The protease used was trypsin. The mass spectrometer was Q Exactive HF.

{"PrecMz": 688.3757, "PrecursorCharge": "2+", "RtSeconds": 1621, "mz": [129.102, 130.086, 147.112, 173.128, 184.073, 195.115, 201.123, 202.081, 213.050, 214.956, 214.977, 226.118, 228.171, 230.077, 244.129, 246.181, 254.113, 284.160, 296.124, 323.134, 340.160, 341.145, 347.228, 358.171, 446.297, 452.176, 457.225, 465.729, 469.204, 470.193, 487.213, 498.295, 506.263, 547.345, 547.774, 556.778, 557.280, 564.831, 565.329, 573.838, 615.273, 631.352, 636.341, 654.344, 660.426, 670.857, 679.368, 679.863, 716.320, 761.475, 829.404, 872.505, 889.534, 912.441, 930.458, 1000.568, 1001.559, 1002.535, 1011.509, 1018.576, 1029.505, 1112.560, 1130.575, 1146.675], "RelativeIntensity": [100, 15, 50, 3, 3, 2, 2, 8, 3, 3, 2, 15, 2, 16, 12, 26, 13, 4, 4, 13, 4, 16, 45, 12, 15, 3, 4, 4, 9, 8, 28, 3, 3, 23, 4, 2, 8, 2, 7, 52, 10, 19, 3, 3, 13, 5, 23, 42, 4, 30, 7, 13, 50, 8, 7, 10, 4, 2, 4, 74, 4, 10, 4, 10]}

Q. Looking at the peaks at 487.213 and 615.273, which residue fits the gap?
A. The separation is 128.060, consistent with glutamine (Q) at residue mass 128.059.

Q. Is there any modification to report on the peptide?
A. No, none to report.

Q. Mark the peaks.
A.
147.112: y1 +K
246.181: y2 +V
347.228: y3 +T
446.297: y4 +V
547.345: y5 +T
660.426: y6 +L
761.475: y7 +T
889.534: y8 +Q
1018.576: y9 +E
1146.675: y10 +K
573.838: y10++
631.352: y11++ +D
230.077: b2 +ND
358.171: b3 +K
487.213: b4 +E
615.273: b5 +Q
716.320: b6 +T
829.404: b7 +L
930.458: b8 +T
465.729: b8++
1130.575: b10 +VT
129.102: y1-H2O
130.086: y1-NH3
228.171: y2-H2O
872.505: y8-NH3
1000.568: y9-H2O
1001.559: y9-NH3
564.831: y10-H2O++
565.329: y10-NH3++
213.050: b2-NH3
340.160: b3-H2O
341.145: b3-NH3
469.204: b4-H2O
912.441: b8-H2O
1011.509: b9-H2O
506.263: b9-H2O++
1112.560: b10-H2O
556.778: b10-H2O++
202.081: a2
679.368: p-H2O++
679.863: p-NH3++
173.128: int(TV-CO)
201.123: int(TV)
244.129: int(DK)

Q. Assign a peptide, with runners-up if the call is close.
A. NDKEQTLTVTVK
Probability correct: 0.99

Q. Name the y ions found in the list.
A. y1, y2, y3, y4, y5, y6, y7, y8, y9, y10 and y11.

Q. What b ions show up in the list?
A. b2, b3, b4, b5, b6, b7, b8 and b10.

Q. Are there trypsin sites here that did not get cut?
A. 1: after K3.